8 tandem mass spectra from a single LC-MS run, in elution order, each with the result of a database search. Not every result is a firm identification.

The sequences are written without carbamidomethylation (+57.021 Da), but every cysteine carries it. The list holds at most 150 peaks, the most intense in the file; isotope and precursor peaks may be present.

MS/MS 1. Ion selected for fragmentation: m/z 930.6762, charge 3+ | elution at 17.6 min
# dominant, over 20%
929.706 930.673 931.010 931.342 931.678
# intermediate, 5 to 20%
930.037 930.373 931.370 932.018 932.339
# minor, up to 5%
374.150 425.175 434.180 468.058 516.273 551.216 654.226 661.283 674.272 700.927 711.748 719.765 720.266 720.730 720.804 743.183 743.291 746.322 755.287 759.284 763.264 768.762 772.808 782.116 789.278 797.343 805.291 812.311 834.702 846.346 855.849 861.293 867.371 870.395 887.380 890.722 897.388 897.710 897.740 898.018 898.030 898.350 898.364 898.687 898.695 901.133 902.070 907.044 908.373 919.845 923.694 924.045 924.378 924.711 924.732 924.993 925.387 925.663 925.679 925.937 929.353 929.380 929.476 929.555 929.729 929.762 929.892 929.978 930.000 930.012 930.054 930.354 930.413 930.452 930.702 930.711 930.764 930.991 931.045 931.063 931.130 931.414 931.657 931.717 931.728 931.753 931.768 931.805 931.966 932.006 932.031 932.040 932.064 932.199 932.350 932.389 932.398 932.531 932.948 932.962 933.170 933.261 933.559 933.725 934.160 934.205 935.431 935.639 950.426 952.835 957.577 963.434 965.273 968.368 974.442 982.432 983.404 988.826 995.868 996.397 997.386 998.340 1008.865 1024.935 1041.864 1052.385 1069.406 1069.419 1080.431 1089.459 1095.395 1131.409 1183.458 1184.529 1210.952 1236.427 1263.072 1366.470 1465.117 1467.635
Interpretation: RYESYGMHS[Phospho]DDDANSDASSACSER
Chance of being right: 55%
Close rivals: RYES[Phospho]YGMHSDDDANSDASSACSER, probability 25%; RYESY[Phospho]GMHSDDDANSDASSACSER, probability 5%; none of these, probability 15%
Peak labels (top candidate):
| m/z | ion |
|---|---|
| 425.175 | y8-H2O²⁺ |
| 434.180 | y8²⁺ |
| 551.216 | y4 |
| 719.765 | b12-H3PO4²⁺ |
| 720.266 | b12-H3PO4²⁺ iso1 |
| 755.287 | b13-H3PO4²⁺ |
| 768.762 | b12²⁺ |
| 812.311 | b14-H3PO4²⁺ |
| 861.293 | b14²⁺ |
| 867.371 | y8 |
| 887.380 | b7 |
| 898.018 | p-H3PO4³⁺ |
| 898.350 | p-H3PO4³⁺ iso1 |
| 898.687 | p-H3PO4³⁺ iso2 |
| 924.993 | p-NH3³⁺ |
| 930.673 | p³⁺ |
| 988.826 | b17-H2O²⁺ |
| 997.386 | y19-H3PO4²⁺ |
| 1052.385 | y10-NH3 |
| 1069.419 | y10 |
| 1183.458 | y11 |

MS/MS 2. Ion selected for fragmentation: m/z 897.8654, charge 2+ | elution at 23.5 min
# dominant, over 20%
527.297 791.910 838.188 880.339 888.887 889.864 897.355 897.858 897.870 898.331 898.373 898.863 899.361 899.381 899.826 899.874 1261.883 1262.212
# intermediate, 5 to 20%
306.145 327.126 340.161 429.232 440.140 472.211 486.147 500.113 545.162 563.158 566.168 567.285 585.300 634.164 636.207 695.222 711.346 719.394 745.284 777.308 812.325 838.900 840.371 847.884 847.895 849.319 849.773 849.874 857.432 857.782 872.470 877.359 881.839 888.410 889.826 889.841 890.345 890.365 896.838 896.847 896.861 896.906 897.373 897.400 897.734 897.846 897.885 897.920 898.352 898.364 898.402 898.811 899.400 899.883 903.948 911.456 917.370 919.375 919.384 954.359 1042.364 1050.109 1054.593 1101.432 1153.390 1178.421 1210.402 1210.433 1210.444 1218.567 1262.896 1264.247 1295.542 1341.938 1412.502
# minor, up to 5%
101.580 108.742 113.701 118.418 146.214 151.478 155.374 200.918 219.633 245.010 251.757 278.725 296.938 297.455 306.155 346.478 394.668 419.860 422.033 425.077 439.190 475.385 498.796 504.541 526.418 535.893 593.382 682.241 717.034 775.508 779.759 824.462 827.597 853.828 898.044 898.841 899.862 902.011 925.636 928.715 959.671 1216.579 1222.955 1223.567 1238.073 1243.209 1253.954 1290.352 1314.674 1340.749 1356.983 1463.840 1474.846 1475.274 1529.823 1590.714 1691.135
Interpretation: NQQTLGSY[Phospho]ECGICGK
Chance of being right: 75%
Close rivals: NQQTLGS[Phospho]YECGICGK, probability 15%
Peak labels (top candidate):
| m/z | ion |
|---|---|
| 472.211 | b4 |
| 567.285 | b5-H2O |
| 585.300 | b5 |
| 711.346 | b7-H2O |
| 897.858 | p²⁺ |
| 954.359 | b8-H2O |
| 1101.432 | b9 |
| 1153.390 | y9 |
| 1210.433 | y10 |

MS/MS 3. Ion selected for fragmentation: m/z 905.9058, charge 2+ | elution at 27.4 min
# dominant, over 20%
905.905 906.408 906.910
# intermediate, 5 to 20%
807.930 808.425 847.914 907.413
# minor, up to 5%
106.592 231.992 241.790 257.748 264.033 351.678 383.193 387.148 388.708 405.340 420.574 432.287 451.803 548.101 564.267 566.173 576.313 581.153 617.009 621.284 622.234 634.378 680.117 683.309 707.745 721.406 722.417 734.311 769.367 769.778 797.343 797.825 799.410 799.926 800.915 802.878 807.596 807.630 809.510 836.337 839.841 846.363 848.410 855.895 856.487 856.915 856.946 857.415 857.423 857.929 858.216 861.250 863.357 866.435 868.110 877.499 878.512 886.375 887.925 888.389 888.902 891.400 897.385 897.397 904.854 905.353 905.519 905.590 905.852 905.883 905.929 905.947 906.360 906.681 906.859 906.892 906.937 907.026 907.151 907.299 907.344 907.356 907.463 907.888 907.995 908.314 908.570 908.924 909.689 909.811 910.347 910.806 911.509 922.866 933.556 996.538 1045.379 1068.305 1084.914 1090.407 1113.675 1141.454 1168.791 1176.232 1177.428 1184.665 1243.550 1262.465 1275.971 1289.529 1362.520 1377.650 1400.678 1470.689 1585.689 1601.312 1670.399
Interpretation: RSS[Phospho]S[Phospho]ELNGVSTTSVVK
Chance of being right: 40%
Close rivals: RS[Phospho]SS[Phospho]ELNGVSTTSVVK, probability 35%; RS[Phospho]S[Phospho]SELNGVSTTSVVK, probability 15%
Peak labels (top candidate):
| m/z | ion |
|---|---|
| 432.287 | y4 |
| 634.378 | y6 |
| 721.406 | y7 |
| 836.337 | b7-H3PO4 |
| 856.915 | p-H3PO4²⁺ |
| 857.415 | p-H3PO4²⁺ iso1 |
| 857.423 | p-H3PO4²⁺ iso1 |
| 857.929 | p-H3PO4²⁺ iso2 |
| 877.499 | y9 |
| 897.385 | p-NH3²⁺ |
| 905.905 | p²⁺ |
| 1090.407 | b9 |
| 1177.428 | b10 |
| 1362.520 | b12-NH3 |
| 1400.678 | y13 |

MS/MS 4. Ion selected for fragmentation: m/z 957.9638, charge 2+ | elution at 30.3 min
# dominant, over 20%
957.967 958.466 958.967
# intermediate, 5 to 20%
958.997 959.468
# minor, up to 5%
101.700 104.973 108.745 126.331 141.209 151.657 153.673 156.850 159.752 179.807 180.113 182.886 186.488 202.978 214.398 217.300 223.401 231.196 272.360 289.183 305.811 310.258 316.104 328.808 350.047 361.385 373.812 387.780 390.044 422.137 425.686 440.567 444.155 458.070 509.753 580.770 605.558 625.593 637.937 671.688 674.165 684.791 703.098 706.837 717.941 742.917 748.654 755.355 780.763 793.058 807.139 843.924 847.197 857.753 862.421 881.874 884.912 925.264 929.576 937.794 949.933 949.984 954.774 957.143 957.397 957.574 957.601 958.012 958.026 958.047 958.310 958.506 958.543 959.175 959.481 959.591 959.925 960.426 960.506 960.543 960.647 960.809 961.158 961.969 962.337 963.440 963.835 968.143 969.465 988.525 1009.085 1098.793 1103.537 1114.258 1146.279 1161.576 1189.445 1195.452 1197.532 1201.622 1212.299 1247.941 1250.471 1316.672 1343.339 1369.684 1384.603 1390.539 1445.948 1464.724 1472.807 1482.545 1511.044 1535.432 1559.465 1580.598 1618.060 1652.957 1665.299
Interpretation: VTY[Phospho]VVIGDGRDEEIAAK
Chance of being right: 80%
Close rivals: VT[Phospho]YVVIGDGRDEEIAAK, probability 10%
Peak labels (top candidate):
| m/z | ion |
|---|---|
| 289.183 | y3 |
| 444.155 | b3 |
| 580.770 | y11²⁺ |
| 884.912 | b16²⁺ |
| 957.967 | p²⁺ |
| 988.525 | y9 |
| 1103.537 | y10 |
| 1384.603 | b12 |

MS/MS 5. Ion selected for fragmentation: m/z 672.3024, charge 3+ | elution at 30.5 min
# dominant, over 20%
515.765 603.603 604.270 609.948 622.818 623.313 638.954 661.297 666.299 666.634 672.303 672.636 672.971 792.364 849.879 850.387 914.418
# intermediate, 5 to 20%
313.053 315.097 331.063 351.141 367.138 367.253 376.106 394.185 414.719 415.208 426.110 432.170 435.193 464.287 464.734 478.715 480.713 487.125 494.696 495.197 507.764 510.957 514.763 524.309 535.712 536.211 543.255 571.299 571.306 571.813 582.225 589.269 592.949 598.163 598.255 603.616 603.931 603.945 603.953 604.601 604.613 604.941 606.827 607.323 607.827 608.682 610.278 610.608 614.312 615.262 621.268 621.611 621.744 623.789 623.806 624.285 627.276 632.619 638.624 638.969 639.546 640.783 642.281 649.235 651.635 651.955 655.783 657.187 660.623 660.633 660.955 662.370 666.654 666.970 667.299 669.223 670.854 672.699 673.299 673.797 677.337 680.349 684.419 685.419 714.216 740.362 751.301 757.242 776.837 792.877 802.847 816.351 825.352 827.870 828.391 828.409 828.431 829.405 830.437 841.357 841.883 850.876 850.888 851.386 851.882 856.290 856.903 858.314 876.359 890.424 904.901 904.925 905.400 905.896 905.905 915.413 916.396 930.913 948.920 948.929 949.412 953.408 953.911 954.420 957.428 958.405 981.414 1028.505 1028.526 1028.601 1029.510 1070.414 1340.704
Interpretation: TSQDY[Phospho]QALTVHDNLAMK
Chance of being right: 99%
Peak labels:
| m/z | ion |
|---|---|
| 367.138 | int. HDN |
| 432.170 | b4 |
| 487.125 | int. QDY[Phospho] |
| 514.763 | y9²⁺ |
| 571.306 | y10²⁺ |
| 606.827 | y11²⁺ |
| 607.323 | y11²⁺ iso1 |
| 607.827 | y11²⁺ iso2 |
| 638.624 | y16³⁺ |
| 657.187 | b5-H2O |
| 666.299 | p-H2O³⁺ |
| 666.634 | p-NH3³⁺ |
| 666.970 | p-NH3³⁺ iso1 |
| 667.299 | p-NH3³⁺ iso2 |
| 672.303 | p³⁺ |
| 672.636 | p³⁺ iso1 |
| 672.971 | p³⁺ iso2 |
| 673.299 | p³⁺ iso3 |
| 792.364 | y13²⁺ |
| 825.352 | b14-NH3²⁺ |
| 828.409 | y7 |
| 829.405 | y7 iso1 |
| 841.357 | y14-NH3²⁺ |
| 849.879 | y14²⁺ |
| 850.387 | y14²⁺ iso1 |
| 850.888 | y14²⁺ iso2 |
| 851.386 | y14²⁺ iso3 |
| 856.290 | b7-H2O |
| 904.901 | y15-H2O²⁺ |
| 905.400 | y15-H2O²⁺ iso1 |
| 905.896 | y15-H2O²⁺ iso2 |
| 905.905 | y15-H2O²⁺ iso2 |
| 948.929 | y16-NH3²⁺ |
| 957.428 | y16²⁺ |
| 1028.505 | y9 |
| 1029.510 | y9 iso1 |
| 1070.414 | b9-H2O |
| 1340.704 | y12 |

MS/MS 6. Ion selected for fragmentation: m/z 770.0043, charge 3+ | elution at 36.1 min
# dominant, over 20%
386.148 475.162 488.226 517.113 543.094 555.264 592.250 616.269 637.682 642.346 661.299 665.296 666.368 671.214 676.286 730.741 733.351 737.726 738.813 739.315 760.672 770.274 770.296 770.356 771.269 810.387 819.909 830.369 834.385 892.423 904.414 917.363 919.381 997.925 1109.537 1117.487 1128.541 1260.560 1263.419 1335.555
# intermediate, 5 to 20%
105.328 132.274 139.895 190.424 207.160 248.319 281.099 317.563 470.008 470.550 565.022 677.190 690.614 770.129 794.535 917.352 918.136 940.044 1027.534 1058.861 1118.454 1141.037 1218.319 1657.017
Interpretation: YTPSGQAGAAASESLFVSNHAY[Phospho]
Chance of being right: 60%
Close rivals: none of these, probability 40%
Peak labels:
| m/z | ion |
|---|---|
| 616.269 | b6-H2O |
| 671.214 | y5 |
| 904.414 | b10 |
| 917.352 | y7 |
| 1117.487 | y9 |
| 1260.560 | b14-H2O |

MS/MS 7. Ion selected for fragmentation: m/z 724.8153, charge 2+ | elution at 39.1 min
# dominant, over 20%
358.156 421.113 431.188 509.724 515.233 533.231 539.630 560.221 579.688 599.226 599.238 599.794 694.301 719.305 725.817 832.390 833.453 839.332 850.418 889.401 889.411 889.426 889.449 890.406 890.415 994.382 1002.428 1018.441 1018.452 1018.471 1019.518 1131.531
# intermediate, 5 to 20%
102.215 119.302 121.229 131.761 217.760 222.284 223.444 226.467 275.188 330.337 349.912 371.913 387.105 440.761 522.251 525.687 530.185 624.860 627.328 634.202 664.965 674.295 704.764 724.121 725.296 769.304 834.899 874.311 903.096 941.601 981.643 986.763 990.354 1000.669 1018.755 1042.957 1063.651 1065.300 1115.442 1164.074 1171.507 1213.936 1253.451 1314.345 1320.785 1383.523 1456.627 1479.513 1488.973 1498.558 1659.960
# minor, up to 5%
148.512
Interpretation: DDSIEGIY[Phospho]DTLK
Chance of being right: 90%
Peak labels:
| m/z | ion |
|---|---|
| 509.724 | y8²⁺ |
| 560.221 | b5 |
| 599.226 | b6-H2O |
| 719.305 | y5 |
| 832.390 | y6 |
| 889.411 | y7 |
| 890.406 | y7 iso1 |
| 1018.452 | y8 |
| 1131.531 | y9 |

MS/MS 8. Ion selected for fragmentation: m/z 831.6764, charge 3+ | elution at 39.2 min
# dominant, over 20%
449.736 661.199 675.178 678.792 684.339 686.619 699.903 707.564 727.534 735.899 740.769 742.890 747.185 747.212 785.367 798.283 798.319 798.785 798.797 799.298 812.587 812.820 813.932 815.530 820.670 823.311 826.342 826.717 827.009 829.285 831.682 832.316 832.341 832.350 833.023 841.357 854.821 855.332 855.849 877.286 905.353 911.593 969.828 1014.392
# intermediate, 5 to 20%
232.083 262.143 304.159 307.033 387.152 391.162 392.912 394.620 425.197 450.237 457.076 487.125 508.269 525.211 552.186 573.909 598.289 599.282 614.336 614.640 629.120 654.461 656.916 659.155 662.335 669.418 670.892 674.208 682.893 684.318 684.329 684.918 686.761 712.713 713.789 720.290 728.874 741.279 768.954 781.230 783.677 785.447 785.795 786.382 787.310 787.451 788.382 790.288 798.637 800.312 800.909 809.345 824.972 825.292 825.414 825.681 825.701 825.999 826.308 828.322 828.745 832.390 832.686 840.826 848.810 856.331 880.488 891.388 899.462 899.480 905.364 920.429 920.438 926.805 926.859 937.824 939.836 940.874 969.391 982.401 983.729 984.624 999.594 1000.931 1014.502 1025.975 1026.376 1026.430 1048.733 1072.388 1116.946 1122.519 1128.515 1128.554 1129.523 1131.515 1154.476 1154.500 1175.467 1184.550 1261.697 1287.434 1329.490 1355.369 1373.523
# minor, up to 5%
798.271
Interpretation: DAEAHPWLSDY[Phospho]DDLTSATYDK
Chance of being right: 85%
Close rivals: DAEAHPWLS[Phospho]DYDDLTSATYDK, probability 5%
Peak labels (top candidate):
| m/z | ion |
|---|---|
| 262.143 | y2 |
| 387.152 | b4 |
| 425.197 | y3 |
| 449.736 | y8²⁺ |
| 450.237 | y8²⁺ iso1 |
| 599.282 | int. PWLSD |
| 684.329 | y6 |
| 740.769 | b12²⁺ |
| 785.367 | y7 |
| 787.310 | y13²⁺ |
| 798.283 | b13²⁺ |
| 798.785 | b13²⁺ iso1 |
| 825.681 | p-H2O³⁺ |
| 825.999 | p-NH3³⁺ |
| 831.682 | p³⁺ |
| 854.821 | b14²⁺ |
| 905.353 | b15²⁺ |
| 920.429 | b8 |
| 1128.515 | y10 |
| 1129.523 | y10 iso1 |

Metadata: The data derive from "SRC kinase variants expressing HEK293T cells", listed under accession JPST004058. Sampled organism(s): Homo sapiens. Sample details: strain: HEK293T; material: cell lysate; extract: TiO2 phosphopeptide enrichment. enzyme=trypsin.